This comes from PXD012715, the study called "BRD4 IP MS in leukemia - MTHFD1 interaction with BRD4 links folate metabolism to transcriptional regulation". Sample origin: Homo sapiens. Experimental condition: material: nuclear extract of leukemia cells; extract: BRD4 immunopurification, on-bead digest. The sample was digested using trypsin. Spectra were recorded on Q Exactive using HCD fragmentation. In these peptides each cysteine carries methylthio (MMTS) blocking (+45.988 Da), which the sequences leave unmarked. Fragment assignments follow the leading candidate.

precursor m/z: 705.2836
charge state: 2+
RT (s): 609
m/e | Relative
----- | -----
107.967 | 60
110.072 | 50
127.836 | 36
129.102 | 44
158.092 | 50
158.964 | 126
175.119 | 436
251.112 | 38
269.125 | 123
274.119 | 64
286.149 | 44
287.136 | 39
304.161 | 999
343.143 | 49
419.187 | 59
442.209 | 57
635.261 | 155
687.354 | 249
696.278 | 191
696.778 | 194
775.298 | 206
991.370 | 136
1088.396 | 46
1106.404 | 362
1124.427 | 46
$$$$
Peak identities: 158.092 y1-NH3; 175.119 y1; 269.125 b2-NH3; 286.149 b2; 287.136 y2-NH3; 304.161 y2; 419.187 y3; 635.261 y5; 696.278 prec-H2O^2; 696.778 prec-NH3^2; 775.298 b6; 991.370 b8; 1088.396 b9-H2O; 1106.404 b9; 1124.427 y9
Interpretation: ERENMDTDDER, 99%
PTMs: none
Chemical formula: C52H84N18O26S
Calculated monoisotopic mass: 1408.5525 Da
Precursor mass error: +0.1 ppm
Bonds covered: 5 of 10
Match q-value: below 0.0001
From protein: 60S ribosomal export protein NMD3 (NMD3, Q96D46)
Protein's organism: Homo sapiens
Measured neutral mass: 1408.553 Da
Residues whose order the peaks leave open: E1-R2, E3-D6, T7-D8